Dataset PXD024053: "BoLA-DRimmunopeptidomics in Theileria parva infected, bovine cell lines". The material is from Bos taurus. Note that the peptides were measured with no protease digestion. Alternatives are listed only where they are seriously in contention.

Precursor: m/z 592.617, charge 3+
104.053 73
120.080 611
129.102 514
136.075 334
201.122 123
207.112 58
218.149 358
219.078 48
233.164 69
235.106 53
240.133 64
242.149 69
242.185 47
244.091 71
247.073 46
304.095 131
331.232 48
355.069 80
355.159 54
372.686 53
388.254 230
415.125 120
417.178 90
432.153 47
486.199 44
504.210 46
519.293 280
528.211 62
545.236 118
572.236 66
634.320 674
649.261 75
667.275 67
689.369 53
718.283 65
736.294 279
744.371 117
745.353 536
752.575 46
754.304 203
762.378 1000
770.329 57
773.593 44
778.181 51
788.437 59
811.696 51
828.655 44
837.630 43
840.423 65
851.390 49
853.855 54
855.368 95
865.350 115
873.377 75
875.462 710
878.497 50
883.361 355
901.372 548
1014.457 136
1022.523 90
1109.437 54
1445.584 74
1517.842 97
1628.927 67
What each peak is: 218.149 y2 +KA | 331.232 y3 +L | 388.254 y4 +G | 519.293 y5 +M | 634.320 y6 +D | 762.378 y7 +Q | 875.462 y8 +L | 1022.523 y9 +F | 504.210 b4 | 667.275 b5 +Y | 754.304 b6 +S | 901.372 b7 +F | 1014.457 b8 +L | 201.122 y2-NH3 | 744.371 y7-H2O | 745.353 y7-NH3 | 372.686 y7-H2O(2+) | 240.133 b2-H2O | 355.159 b3-H2O | 486.199 b4-H2O | 649.261 b5-H2O | 736.294 b6-H2O | 883.361 b7-H2O | 873.377 a7 | 207.112 int SF-CO | 219.078 int DM-CO | 235.106 int SF | 242.149 int LQ | 242.185 int LK | 244.091 int QD | 247.073 int DM | 304.095 int DMG | 417.178 int DMGL | 432.153 int QDMG | 104.053 Imm-M | 120.080 Imm-F | 136.075 Imm-Y
Proposed sequence: EKDMYSFLQDMGLKA
Certainty: 99%
PTMs: none; Monoisotopic mass: 1774.8270 Da; Intensity explained: 78%; Bonds covered: 10 of 14; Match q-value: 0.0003; Protein: Alpha-2-macroglobulin (A2M, Q7SIH1); Location: 665-679; Taxon: Bos taurus